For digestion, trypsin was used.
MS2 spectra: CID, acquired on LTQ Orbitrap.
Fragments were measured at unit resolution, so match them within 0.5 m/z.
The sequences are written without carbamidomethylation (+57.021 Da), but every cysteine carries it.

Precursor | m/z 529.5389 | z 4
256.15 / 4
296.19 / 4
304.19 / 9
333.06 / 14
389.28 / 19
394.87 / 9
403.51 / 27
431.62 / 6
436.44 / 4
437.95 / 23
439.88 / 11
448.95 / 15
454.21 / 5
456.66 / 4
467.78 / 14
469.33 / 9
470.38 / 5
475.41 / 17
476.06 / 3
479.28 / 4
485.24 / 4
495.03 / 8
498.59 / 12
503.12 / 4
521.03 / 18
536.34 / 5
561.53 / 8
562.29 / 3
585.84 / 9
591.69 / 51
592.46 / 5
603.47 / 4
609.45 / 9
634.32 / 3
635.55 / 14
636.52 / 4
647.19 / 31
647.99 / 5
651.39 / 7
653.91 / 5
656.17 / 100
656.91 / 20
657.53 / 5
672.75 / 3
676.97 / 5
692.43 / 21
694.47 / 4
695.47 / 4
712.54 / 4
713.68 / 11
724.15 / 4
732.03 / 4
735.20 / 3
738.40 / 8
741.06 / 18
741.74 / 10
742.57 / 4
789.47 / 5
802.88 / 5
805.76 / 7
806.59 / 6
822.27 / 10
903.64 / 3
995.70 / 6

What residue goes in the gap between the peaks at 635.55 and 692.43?
The match is glycine (G): gap 56.88, residue mass 57.02.

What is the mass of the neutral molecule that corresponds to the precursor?
Using (m/z − 1.00728) × 4, the mass is 2114.126 Da.

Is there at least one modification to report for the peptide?
No, none to report.

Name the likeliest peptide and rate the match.
#1 YKEDVGLEDAVHTAILTLK (confidence 99%)

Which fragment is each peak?
403.51: b7^2
437.95: y12^3
448.95: y8^2
467.78: b8^2
475.41: y13^3
498.59: y9^2
536.34: b4
585.84: b16^3
591.69: y11^2
635.55: b5
636.52: b5 isotope
656.17: y12^2
692.43: b6
712.54: y13^2
741.06: y14^2
995.70: y9

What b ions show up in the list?
b4, b5, b6, b7, b8 and b16.